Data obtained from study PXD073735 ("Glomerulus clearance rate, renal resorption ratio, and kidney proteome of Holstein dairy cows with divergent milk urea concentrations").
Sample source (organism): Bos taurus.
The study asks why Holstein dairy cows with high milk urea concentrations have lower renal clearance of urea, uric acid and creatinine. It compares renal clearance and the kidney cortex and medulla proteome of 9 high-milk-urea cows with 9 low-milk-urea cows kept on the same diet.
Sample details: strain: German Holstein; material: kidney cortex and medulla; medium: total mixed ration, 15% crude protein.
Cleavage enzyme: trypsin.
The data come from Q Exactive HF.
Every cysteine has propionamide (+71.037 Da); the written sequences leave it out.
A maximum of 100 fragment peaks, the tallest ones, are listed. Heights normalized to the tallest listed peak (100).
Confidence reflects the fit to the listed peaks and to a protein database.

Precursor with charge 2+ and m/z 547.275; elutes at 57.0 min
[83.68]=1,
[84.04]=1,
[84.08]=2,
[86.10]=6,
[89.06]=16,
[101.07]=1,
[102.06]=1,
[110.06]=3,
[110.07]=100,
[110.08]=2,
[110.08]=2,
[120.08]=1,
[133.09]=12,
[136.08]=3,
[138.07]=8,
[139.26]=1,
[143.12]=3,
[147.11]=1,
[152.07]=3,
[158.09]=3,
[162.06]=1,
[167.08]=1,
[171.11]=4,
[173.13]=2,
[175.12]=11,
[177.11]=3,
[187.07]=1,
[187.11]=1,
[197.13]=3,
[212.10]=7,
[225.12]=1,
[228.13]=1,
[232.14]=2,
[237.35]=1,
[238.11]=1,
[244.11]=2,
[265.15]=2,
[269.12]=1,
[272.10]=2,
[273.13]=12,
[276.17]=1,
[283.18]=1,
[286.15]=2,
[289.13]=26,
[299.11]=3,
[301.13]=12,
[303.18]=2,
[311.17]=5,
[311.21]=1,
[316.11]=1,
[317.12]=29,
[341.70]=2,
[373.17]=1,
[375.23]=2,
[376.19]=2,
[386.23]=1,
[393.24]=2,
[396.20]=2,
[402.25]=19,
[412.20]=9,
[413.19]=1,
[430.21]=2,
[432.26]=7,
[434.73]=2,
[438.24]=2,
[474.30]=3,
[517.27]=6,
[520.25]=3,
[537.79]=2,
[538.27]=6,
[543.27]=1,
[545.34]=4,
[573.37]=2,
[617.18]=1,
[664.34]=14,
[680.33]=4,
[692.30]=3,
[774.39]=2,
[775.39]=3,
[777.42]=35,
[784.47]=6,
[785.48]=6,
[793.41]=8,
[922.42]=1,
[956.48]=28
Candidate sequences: unidentified